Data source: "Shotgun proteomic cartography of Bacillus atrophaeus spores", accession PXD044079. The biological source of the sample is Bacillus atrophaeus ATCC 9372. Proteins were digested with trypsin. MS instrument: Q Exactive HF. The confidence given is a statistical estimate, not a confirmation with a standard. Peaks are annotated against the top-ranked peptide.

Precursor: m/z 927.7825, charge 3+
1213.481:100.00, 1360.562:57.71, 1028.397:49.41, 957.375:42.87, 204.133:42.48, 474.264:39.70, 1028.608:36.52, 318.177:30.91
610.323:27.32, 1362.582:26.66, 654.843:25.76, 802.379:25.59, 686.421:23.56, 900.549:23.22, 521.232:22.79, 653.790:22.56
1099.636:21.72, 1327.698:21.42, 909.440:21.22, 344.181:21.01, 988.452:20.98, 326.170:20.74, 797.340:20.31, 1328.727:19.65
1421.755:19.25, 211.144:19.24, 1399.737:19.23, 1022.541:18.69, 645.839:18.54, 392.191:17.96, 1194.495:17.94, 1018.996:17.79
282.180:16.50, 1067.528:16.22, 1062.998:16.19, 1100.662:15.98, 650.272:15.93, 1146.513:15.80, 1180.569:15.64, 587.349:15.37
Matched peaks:
- y2 +GK, 204.13
- y4 +GM, 392.19
- y5 +E, 521.23
- y6 +E, 650.27
- y7 +F, 797.34
- y8 +C[Carbamidomethyl], 957.38
- y9 +A, 1028.40
- y11 +GQ, 1213.48
- b11, 1022.54
- b14++ +QSA, 654.84
- b15 +L, 1421.76
- b6-NH3++, 282.18
- b13-H2O++, 610.32
- b14-H2O++, 645.84
- LFG internal, 318.18
Sequences that fit:
- KIPIAGAAGDQQSALFGQAC[Carbamidomethyl]FEEGMGK (prob. 90%)
Mods: carbamidomethylation on C20 | Matched intensity: 45% | Bonds covered: 11 of 26 | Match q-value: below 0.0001 | From protein: Glycerol kinase (glpK, A0ABM5LU50) | Organism: Bacillus atrophaeus | Residues the ladder does not order: K1-Q11, Q12-A14, G17-Q18, G24-M25, G26-K27